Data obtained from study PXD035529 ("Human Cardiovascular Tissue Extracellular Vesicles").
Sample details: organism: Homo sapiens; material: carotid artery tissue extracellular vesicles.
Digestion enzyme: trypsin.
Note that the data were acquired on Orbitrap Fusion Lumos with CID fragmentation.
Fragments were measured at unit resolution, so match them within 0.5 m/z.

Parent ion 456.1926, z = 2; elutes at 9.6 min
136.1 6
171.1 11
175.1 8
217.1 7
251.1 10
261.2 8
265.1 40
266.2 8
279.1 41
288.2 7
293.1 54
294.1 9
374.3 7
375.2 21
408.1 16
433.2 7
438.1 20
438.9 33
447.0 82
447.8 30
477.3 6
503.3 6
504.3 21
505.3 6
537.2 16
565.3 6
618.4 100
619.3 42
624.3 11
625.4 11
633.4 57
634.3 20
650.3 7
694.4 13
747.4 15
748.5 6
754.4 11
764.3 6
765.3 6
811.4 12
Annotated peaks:
175.1	y1 +R
288.2	y2 +I
375.2	y3 +S
504.3	y4 +E
633.4	y5 +E
279.1	b2 +DM(diox)
408.1	b3 +E
537.2	b4 +E
624.3	b5 +S
261.2	b2-H2O
251.1	a2
447.0	prec-H2O^2
505.3	y4+i
634.3	y5+i
Match: DM(diox)EESIR, probability 80% / anything else, probability 20%
Precursor neutral mass: 910.371 Da